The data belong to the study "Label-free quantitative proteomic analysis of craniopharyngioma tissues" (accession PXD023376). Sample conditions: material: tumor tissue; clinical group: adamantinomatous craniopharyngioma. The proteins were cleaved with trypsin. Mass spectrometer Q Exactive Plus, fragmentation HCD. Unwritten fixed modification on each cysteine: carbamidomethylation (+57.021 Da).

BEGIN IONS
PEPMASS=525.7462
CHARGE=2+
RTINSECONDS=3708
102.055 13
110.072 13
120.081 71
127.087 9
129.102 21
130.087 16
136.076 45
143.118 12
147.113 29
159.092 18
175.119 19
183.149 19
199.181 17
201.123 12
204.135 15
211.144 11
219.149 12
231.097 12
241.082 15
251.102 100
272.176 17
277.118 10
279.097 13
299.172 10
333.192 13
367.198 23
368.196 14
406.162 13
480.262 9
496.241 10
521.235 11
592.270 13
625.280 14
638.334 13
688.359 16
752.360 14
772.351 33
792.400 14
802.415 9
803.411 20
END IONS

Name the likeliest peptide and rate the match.
- EEGPSAFWK (prob. 99%)

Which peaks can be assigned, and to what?
* 147.113 = y1+ +K
* 333.192 = y2+ +W
* 480.262 = y3+ +F
* 638.334 = y5+ +SA
* 368.196 = y6++ +P
* 792.400 = y7+ +G
* 129.102 = y1-H2O+
* 130.087 = y1-NH3+
* 241.082 = b2-H2O+
* 102.055 = a1+
* 231.097 = a2+
* 120.081 = F immonium
* 159.092 = W immonium
Likely interfering peptide: DYFEEYGK/2 at m/z 525.72, with y2+ 204.135, b2+ 279.097, y3+ 367.198, y4+ 496.241, y5+ 625.280, y6+ 772.351